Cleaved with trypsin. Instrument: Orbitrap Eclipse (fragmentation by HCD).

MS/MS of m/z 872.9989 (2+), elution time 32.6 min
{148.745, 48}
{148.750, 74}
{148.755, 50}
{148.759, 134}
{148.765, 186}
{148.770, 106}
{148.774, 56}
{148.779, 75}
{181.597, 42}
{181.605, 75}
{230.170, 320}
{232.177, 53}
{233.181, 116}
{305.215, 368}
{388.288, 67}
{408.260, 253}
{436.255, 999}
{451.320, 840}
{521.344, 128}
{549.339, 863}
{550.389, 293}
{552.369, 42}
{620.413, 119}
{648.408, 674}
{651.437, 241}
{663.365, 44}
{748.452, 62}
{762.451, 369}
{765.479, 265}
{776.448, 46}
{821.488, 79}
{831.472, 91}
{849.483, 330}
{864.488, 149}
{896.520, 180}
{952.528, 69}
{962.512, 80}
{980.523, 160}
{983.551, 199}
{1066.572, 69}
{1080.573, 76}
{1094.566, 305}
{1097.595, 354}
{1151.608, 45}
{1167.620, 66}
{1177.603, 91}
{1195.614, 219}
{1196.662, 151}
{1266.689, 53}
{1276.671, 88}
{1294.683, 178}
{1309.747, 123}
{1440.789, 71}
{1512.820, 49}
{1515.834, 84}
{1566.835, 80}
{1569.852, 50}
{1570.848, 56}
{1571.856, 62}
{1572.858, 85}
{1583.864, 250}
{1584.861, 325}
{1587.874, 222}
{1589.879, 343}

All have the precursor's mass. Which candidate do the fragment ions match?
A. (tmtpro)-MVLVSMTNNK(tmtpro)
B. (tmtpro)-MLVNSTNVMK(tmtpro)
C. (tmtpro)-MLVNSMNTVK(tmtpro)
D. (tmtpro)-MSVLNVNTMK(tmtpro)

C: (tmtpro)-MLVNSMNTVK(tmtpro). Series b and y, matched ions: 6 for A, 12 for B, 18 for C and 6 for D.

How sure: 0.99
Marked peaks: b1+ at 436.255, b2+ at 549.339, y1+ at 451.320, b3+ at 648.408, b4+ at 762.451, tag ion at 305.215, y7+ at 1097.595, b5+ at 849.483, b7+ at 1094.566, y2+ at 550.389, y4+ at 765.479, a1+ at 408.260, y3+ at 651.437, b8+ at 1195.614, y6+ at 983.551, y5+ at 896.520, b9+ at 1294.683, b6+ at 980.523, y8+ at 1196.662, p-NH3++ at 864.488, a2+ at 521.344, y9+ at 1309.747, a3+ at 620.413, b8-H2O+ at 1177.603, b5-H2O+ at 831.472, b9-H2O+ at 1276.671, b6-H2O+ at 962.512, a5+ at 821.488, y7-NH3+ at 1080.573, a6+ at 952.528, a7+ at 1066.572, a8+ at 1167.620, y4-NH3+ at 748.452, a9+ at 1266.689